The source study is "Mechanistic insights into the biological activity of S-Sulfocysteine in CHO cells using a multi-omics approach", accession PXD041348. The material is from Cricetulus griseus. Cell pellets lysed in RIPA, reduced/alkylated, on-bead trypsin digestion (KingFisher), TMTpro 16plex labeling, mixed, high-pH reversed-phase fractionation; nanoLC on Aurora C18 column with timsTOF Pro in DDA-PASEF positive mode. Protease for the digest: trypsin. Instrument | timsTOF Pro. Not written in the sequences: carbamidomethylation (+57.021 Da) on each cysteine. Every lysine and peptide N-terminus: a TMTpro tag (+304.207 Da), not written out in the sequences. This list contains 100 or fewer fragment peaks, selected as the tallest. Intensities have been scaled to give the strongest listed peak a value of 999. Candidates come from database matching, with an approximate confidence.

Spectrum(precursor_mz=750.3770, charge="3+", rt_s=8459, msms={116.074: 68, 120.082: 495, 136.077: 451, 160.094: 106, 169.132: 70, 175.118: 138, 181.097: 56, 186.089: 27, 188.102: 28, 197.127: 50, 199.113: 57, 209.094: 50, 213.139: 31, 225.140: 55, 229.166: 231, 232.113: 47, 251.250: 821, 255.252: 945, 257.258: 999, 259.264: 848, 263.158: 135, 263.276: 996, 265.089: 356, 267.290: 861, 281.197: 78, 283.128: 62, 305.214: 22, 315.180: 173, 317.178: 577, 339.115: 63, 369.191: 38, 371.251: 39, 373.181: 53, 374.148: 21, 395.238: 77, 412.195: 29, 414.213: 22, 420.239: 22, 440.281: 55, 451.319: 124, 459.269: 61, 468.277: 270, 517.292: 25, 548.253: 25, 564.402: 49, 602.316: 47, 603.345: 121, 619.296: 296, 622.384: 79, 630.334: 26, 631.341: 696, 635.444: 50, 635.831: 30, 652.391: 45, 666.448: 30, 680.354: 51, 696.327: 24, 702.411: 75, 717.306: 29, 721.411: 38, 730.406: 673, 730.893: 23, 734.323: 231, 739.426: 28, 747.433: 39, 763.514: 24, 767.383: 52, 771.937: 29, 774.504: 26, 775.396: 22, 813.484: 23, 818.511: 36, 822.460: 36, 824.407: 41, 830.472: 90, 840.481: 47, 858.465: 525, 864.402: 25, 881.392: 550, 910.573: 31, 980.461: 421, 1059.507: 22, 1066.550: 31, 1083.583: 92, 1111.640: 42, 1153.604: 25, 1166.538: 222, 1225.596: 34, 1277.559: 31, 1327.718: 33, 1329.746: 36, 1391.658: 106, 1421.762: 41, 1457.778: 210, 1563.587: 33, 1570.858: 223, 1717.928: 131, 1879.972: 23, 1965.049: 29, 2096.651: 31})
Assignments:
| m/z | ion |
|---|---|
| 175.12 | y1 +R |
| 459.27 | y4 +VNA |
| 619.30 | y5 +C |
| 734.32 | y6 +D |
| 881.39 | y7 +F |
| 980.46 | y8 +V |
| 1166.54 | y9 +W |
| 1391.66 | y11 +PQ |
| 696.33 | y11^2 |
| 468.28 | b1 +Y |
| 631.34 | b2 +Y |
| 730.41 | b3 +V |
| 858.47 | b4 +Q |
| 1083.58 | b6 +PQ |
| 1277.56 | y10-NH3 |
| 1066.55 | b6-NH3 |
| 440.28 | a1 |
| 603.35 | a2 |
| 702.41 | a3 |
| 830.47 | a4 |
| 374.15 | internal CVN |
| 412.20 | internal PQW |
| 414.21 | internal QWV |
| 548.25 | internal WVFD |
| 120.08 | imm. F |
| 136.08 | imm. Y |
| 305.21 | tag ion |
Possible identities:
* YYVQPQWVFDCVNAR: confident
Mods: only the fixed ones | Formula: C98[13C]7H150N24[15N]2O27S | Theoretical neutral mass: 2248.1060 Da | Error: +1.4 ppm | Share of listed intensity explained: 37% | Bond coverage: 11 of 14 | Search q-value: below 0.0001 | Order not shown by the fragments: P5-Q6, V12-A14
Probably mixed in: DPYSGQSVSLFQALK, 3+, precursor 750.09. Ions: y1 451.32, b2 517.29, y2 564.40, y3 635.44, b3 680.35, b4 767.38, b5 824.41, b9 1225.60